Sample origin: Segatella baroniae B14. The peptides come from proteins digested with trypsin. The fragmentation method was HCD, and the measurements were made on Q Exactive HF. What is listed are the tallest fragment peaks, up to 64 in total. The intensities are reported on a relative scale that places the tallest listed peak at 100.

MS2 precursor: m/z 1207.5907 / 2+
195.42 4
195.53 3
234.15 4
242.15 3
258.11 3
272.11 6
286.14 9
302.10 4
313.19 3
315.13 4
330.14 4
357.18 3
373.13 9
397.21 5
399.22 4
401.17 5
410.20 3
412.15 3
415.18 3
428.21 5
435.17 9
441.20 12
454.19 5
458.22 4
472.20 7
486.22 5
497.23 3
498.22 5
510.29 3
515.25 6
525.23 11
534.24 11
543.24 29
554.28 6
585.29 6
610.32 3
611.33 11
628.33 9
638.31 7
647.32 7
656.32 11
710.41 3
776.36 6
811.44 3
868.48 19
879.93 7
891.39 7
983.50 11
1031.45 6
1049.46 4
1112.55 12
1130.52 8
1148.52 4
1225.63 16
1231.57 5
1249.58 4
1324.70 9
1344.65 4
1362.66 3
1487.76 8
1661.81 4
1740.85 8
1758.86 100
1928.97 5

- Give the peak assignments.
  1758.86 (y15+); 543.24 (b6+); 868.48 (y8+); 1225.63 (y11+); 1112.55 (y10+); 534.24 (int PC[+71.0371]YV); 525.23 (b6-H2O+); 983.50 (y9+); 656.32 (b7+); 628.33 (a7+); 435.17 (int PC[+71.0371]Y); 286.14 (int DLG); 373.13 (b4+); 1324.70 (y12+); 1740.85 (y15-H2O+); 1487.76 (y13+); 879.93 (y15++); 638.31 (b7-H2O+); 647.32 (int PC[+71.0371]YVL); 776.36 (int PC[+71.0371]YVLE); 272.11 (int PC[+71.0371]); 515.25 (a6+); 397.21 (y3+); 486.22 (b5+); 1928.97 (y17+); 401.17 (int DDLG); 399.22 (int DLGI); 458.22 (a5+); 234.15 (y2+); 1661.81 (y14+); 302.10 (int ADD); 258.11 (b3+); 710.41 (y6+); 510.29 (y4+); 415.18 (int ADDL)

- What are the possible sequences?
  AADDLGIPC[+71.0371]YVLEDGTVTLYSK (0.90)

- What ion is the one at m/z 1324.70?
  The ion observed at m/z 1324.70 is y12+. It represents the last 12 residues (VLEDGTVTLYSK), charge 1+.